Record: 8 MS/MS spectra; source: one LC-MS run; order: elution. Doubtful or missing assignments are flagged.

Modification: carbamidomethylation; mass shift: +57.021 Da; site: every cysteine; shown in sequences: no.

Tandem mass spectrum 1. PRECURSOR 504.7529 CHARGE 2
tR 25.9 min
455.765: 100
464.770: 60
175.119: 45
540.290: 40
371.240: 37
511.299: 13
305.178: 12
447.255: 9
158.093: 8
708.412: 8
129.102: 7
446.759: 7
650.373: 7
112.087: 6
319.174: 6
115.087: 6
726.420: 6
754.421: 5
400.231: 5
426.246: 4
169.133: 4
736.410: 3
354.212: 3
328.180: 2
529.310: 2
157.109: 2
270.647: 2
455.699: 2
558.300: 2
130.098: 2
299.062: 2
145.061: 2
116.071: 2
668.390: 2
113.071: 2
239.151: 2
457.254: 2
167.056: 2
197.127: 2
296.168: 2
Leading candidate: SGVRGT(ph)PVR
Assignment confidence: 99%
Elemental formula: C38H70N15O15P
Mass error: -0.1 ppm
Bond coverage: 5 of 8
Protein's organism: Homo sapiens
Residues the ladder does not order: S1-G2, V3-R4, P7-V8
Labelled peaks:
455.765: 100 "parent-H3PO4^2"
464.770: 60 "?"
175.119: 45 "y1"
540.290: 40 "b6-H3PO4"
371.240: 37 "y3"
511.299: 13 "y5-H3PO4"
305.178: 12 "?"
447.255: 9 "?"
158.093: 8 "y1-NH3"
708.412: 8 "?"
129.102: 7 "?"
446.759: 7 "?"
650.373: 7 "?"
112.087: 6 "immonium R-NH3"
319.174: 6 "b7-H3PO4^2"
115.087: 6 "?"
726.420: 6 "?"
754.421: 5 "?"
400.231: 5 "b4"
426.246: 4 "?"
169.133: 4 "internal PV-CO"
736.410: 3 "b8-H3PO4"
354.212: 3 "y3-NH3"
328.180: 2 "?"
529.310: 2 "?"
157.109: 2 "y1-H2O"
270.647: 2 "b6-H3PO4^2"
455.699: 2 "?"
558.300: 2 "?"
130.098: 2 "?"
299.062: 2 "?"
145.061: 2 "b2"
116.071: 2 "?"
668.390: 2 "?"
113.071: 2 "?"
239.151: 2 "?"
457.254: 2 "b5"
167.056: 2 "?"
197.127: 2 "internal PV"
296.168: 2 "?"

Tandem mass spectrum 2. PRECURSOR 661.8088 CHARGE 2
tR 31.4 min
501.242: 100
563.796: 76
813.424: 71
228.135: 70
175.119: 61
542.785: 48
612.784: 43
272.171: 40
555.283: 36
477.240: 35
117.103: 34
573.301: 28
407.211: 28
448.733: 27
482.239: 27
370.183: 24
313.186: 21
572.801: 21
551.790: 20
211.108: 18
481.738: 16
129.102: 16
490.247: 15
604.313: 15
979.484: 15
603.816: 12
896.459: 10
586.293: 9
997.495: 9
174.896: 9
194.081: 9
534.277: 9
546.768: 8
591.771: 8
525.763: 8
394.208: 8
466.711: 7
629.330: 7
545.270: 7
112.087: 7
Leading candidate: VQTT(ph)PSKPGGDR
Assignment confidence: 99%
Elemental formula: C51H88N17O22P
Mass error: +0.2 ppm
Bond coverage: 4 of 11
Protein's organism: Homo sapiens
Residues the ladder does not order: V1-Q2, T3-T4, P5-K7, P8-D11
Labelled peaks:
501.242: 100 "y5"
563.796: 76 "?"
813.424: 71 "y8"
228.135: 70 "b2"
175.119: 61 "y1"
542.785: 48 "?"
612.784: 43 "?"
272.171: 40 "?"
555.283: 36 "?"
477.240: 35 "?"
117.103: 34 "?"
573.301: 28 "?"
407.211: 28 "y8^2"
448.733: 27 "y9-H3PO4^2"
482.239: 27 "?"
370.183: 24 "?"
313.186: 21 "internal PSK"
572.801: 21 "?"
551.790: 20 "?"
211.108: 18 "b2-NH3"
481.738: 16 "?"
129.102: 16 "?"
490.247: 15 "?"
604.313: 15 "?"
979.484: 15 "?"
603.816: 12 "?"
896.459: 10 "y9-H3PO4"
586.293: 9 "?"
997.495: 9 "?"
174.896: 9 "?"
194.081: 9 "?"
534.277: 9 "?"
546.768: 8 "?"
591.771: 8 "?"
525.763: 8 "b11-H3PO4^2"
394.208: 8 "?"
466.711: 7 "?"
629.330: 7 "?"
545.270: 7 "?"
112.087: 7 "immonium R-NH3"

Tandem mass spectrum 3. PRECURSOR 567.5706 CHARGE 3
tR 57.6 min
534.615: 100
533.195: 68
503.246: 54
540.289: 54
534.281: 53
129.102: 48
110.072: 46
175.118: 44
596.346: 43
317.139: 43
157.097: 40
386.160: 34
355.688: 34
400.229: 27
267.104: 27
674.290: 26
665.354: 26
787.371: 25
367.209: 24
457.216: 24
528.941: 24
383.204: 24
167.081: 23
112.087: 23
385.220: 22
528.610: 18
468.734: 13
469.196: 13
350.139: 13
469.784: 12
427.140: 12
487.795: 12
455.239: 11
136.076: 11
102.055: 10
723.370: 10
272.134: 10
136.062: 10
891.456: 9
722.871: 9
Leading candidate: RCS(ph)M(ox)PSVICEHTK
Assignment confidence: 98%
Elemental formula: C64H110N21O25PS3
Mass error: +1.1 ppm
Bond coverage: 4 of 12
Protein's organism: Homo sapiens
Residues the ladder does not order: R1-C2, S3-V7, C9-E10, H11-K13
Labelled peaks:
534.615: 100 "?"
533.195: 68 "b4-H3PO4"
503.246: 54 "?"
540.289: 54 "?"
534.281: 53 "?"
129.102: 48 "y1-H2O"
110.072: 46 "immonium H"
175.118: 44 "?"
596.346: 43 "?"
317.139: 43 "b2"
157.097: 40 "?"
386.160: 34 "b3-H3PO4"
355.688: 34 "?"
400.229: 27 "?"
267.104: 27 "b4-H3PO4^2"
674.290: 26 "y5"
665.354: 26 "?"
787.371: 25 "y6"
367.209: 24 "y3-H2O"
457.216: 24 "?"
528.941: 24 "?"
383.204: 24 "?"
167.081: 23 "?"
112.087: 23 "immonium R-NH3"
385.220: 22 "y3"
528.610: 18 "?"
468.734: 13 "?"
469.196: 13 "?"
350.139: 13 "?"
469.784: 12 "?"
427.140: 12 "internal CEH"
487.795: 12 "?"
455.239: 11 "?"
136.076: 11 "?"
102.055: 10 "immonium E"
723.370: 10 "?"
272.134: 10 "?"
136.062: 10 "?"
891.456: 9 "?"
722.871: 9 "?"

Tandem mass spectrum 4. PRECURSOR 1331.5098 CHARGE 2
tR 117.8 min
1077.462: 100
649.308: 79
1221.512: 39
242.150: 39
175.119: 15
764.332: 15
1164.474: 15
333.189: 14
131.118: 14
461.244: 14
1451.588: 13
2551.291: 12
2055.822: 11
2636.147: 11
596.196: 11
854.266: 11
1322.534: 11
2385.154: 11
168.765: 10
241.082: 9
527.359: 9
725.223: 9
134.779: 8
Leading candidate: LQEEGGGS(ph)DEEETGSPSEDGMQSAR
Assignment confidence: 85%
Elemental formula: C99H157N30O52PS
Mass error: +1.1 ppm
Bond coverage: 10 of 24
Protein's organism: Homo sapiens
Residues the ladder does not order: L1-Q2, E3-E11, E12-T13, P16-E18, G20-M21, S23-A24
Labelled peaks:
1077.462: 100 "y10"
649.308: 79 "y6"
1221.512: 39 "y12"
242.150: 39 "b2"
175.119: 15 "y1"
764.332: 15 "y7"
1164.474: 15 "y11"
333.189: 14 "y3"
131.118: 14 "?"
461.244: 14 "y4"
1451.588: 13 "y14"
2551.291: 12 "?"
2055.822: 11 "?"
2636.147: 11 "?"
596.196: 11 "?"
854.266: 11 "?"
1322.534: 11 "?"
2385.154: 11 "?"
168.765: 10 "?"
241.082: 9 "?"
527.359: 9 "?"
725.223: 9 "?"
134.779: 8 "?"

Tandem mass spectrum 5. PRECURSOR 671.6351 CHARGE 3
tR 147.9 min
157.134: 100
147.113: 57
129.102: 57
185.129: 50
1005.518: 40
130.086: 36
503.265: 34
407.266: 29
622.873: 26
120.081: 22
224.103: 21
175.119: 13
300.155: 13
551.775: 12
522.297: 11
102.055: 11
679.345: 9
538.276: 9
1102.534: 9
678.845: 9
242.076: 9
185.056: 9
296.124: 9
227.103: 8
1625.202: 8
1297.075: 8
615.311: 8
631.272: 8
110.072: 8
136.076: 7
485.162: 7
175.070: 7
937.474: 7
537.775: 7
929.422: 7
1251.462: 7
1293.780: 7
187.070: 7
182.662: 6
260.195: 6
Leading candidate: LADSGDGAGPS(ph)PEEKDFLK
Assignment confidence: 99%
Elemental formula: C83H130N21O35P
Mass error: +2.9 ppm
Bond coverage: 7 of 18
Protein's organism: Homo sapiens
Residues the ladder does not order: L1-A2, S4-S11, P12-K15
Labelled peaks:
157.134: 100 "a2"
147.113: 57 "y1"
129.102: 57 "y1-H2O"
185.129: 50 "b2"
1005.518: 40 "y8"
130.086: 36 "y1-NH3"
503.265: 34 "y8^2"
407.266: 29 "y3"
622.873: 26 "?"
120.081: 22 "immonium F"
224.103: 21 "?"
175.119: 13 "?"
300.155: 13 "b3"
551.775: 12 "?"
522.297: 11 "y4"
102.055: 11 "immonium E"
679.345: 9 "y13-H3PO4^2+i"
538.276: 9 "y9-H3PO4^2+i"
1102.534: 9 "?"
678.845: 9 "y13-H3PO4^2"
242.076: 9 "?"
185.056: 9 "?"
296.124: 9 "?"
227.103: 8 "internal PE"
1625.202: 8 "?"
1297.075: 8 "?"
615.311: 8 "?"
631.272: 8 "?"
110.072: 8 "?"
136.076: 7 "?"
485.162: 7 "?"
175.070: 7 "?"
937.474: 7 "?"
537.775: 7 "y9-H3PO4^2"
929.422: 7 "?"
1251.462: 7 "?"
1293.780: 7 "?"
187.070: 7 "internal AD"
182.662: 6 "?"
260.195: 6 "y2"

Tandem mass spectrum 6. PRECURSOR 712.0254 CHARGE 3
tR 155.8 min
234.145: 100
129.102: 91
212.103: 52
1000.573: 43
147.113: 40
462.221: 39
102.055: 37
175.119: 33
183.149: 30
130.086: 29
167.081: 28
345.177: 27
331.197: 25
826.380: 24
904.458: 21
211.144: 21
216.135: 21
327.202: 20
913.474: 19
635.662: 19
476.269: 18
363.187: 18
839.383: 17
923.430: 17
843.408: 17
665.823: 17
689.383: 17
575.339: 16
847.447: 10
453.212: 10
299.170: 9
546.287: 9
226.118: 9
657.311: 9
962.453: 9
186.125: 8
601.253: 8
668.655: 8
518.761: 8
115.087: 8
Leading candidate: LPNNSSRPST(ph)PTINVLESK
Assignment confidence: 40%
Alternatives: LPNNSSRPS(ph)TPTINVLESK 20%; LPNNS(ph)SRPSTPTINVLESK 15%; LPNNSS(ph)RPSTPTINVLESK 15%
The fragments leave the site open.
Protein's organism: Homo sapiens
Labelled peaks, taking the likeliest candidate:
234.145: 100 "y2"
129.102: 91 "y1-H2O"
212.103: 52 "internal PN"
1000.573: 43 "y9"
147.113: 40 "y1"
462.221: 39 "?"
102.055: 37 "immonium E"
175.119: 33 "?"
183.149: 30 "a2"
130.086: 29 "y1-NH3"
167.081: 28 "?"
345.177: 27 "y3-H2O"
331.197: 25 "?"
826.380: 24 "?"
904.458: 21 "?"
211.144: 21 "b2"
216.135: 21 "y2-H2O"
327.202: 20 "internal INV"
913.474: 19 "y17-H3PO4^2"
635.662: 19 "?"
476.269: 18 "y4"
363.187: 18 "y3"
839.383: 17 "?"
923.430: 17 "?"
843.408: 17 "?"
665.823: 17 "?"
689.383: 17 "y6"
575.339: 16 "y5"
847.447: 10 "?"
453.212: 10 "?"
299.170: 9 "?"
546.287: 9 "?"
226.118: 9 "?"
657.311: 9 "?"
962.453: 9 "y17^2"
186.125: 8 "?"
601.253: 8 "?"
668.655: 8 "?"
518.761: 8 "b10-H3PO4^2"
115.087: 8 "?"

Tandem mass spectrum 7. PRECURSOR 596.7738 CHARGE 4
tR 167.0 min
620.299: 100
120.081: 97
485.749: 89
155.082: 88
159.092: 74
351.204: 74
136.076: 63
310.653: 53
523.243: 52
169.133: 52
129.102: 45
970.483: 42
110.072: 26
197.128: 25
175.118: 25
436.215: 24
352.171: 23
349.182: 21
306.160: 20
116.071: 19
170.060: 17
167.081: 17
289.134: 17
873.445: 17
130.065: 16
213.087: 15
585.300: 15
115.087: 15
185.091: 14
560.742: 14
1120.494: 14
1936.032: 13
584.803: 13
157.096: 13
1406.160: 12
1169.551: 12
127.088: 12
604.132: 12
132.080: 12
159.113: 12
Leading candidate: WFKDHYQDPVPGIT(ph)PSSSSR
Assignment confidence: 90%
Elemental formula: C104H151N28O35P
Mass error: +1.1 ppm
Bond coverage: 6 of 19
Protein's organism: Homo sapiens
Residues the ladder does not order: W1-D8, P9-T14
Labelled peaks:
620.299: 100 "y6"
120.081: 97 "immonium F"
485.749: 89 "y10-H3PO4^2"
155.082: 88 "internal PG"
159.092: 74 "immonium W"
351.204: 74 "internal PVPG"
136.076: 63 "immonium Y"
310.653: 53 "y6^2"
523.243: 52 "y5"
169.133: 52 "internal PV-CO"
129.102: 45 "?"
970.483: 42 "y10-H3PO4"
110.072: 26 "immonium H"
197.128: 25 "internal PV"
175.118: 25 "y1"
436.215: 24 "y4"
352.171: 23 "y7-H3PO4^2"
349.182: 21 "y3"
306.160: 20 "a2"
116.071: 19 "?"
170.060: 17 "?"
167.081: 17 "internal PS-H2O"
289.134: 17 "?"
873.445: 17 "y9-H3PO4"
130.065: 16 "?"
213.087: 15 "internal DP"
585.300: 15 "?"
115.087: 15 "?"
185.091: 14 "internal PS"
560.742: 14 "b8^2"
1120.494: 14 "b8"
1936.032: 13 "?"
584.803: 13 "?"
157.096: 13 "internal PS-CO"
1406.160: 12 "?"
1169.551: 12 "?"
127.088: 12 "internal PG-CO"
604.132: 12 "?"
132.080: 12 "?"
159.113: 12 "?"

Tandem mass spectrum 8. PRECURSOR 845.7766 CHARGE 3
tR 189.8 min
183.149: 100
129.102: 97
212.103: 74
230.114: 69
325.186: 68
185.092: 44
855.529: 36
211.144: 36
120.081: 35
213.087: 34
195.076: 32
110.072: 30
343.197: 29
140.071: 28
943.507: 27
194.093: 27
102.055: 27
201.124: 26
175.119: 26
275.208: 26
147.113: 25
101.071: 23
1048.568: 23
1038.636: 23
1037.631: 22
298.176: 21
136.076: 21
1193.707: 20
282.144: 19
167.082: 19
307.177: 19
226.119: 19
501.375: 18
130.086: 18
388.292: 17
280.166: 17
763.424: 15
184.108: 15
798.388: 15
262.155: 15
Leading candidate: QTLPISGSQTGSSGVIS(ph)PQELLKK
Assignment confidence: 85%
Elemental formula: C106H184N29O40P
Mass error: +3.4 ppm
Bond coverage: 7 of 23
Protein's organism: Homo sapiens
Residues the ladder does not order: Q1-T2, P4-S17, P18-E20
Labelled peaks:
183.149: 100 "?"
129.102: 97 "y1-H2O"
212.103: 74 "b2-H2O"
230.114: 69 "b2"
325.186: 68 "b3-H2O"
185.092: 44 "?"
855.529: 36 "y7"
211.144: 36 "?"
120.081: 35 "?"
213.087: 34 "b2-NH3"
195.076: 32 "?"
110.072: 30 "?"
343.197: 29 "b3"
140.071: 28 "?"
943.507: 27 "?"
194.093: 27 "?"
102.055: 27 "immonium E"
201.124: 26 "?"
175.119: 26 "?"
275.208: 26 "y2"
147.113: 25 "y1"
101.071: 23 "a1"
1048.568: 23 "?"
1038.636: 23 "y9-H3PO4+i"
1037.631: 22 "y9-H3PO4"
298.176: 21 "internal PIS"
136.076: 21 "?"
1193.707: 20 "?"
282.144: 19 "?"
167.082: 19 "?"
307.177: 19 "?"
226.119: 19 "?"
501.375: 18 "y4"
130.086: 18 "y1-NH3"
388.292: 17 "y3"
280.166: 17 "internal PIS-H2O"
763.424: 15 "?"
184.108: 15 "?"
798.388: 15 "?"
262.155: 15 "?"

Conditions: Sample species: Homo sapiens. Phosphoproteomics of human multiple myeloma cell lines to study RAS-related signaling. Here two lines, MM.1S and AMO-1, are profiled in three biological replicates each, label-free. Sample details: health: multiple myeloma; strain: MM.1S; extract: phosphopeptide enrichment (Fe3+-IMAC). Proteolysis: trypsin. How were the spectra acquired? On Q Exactive Plus, using HCD.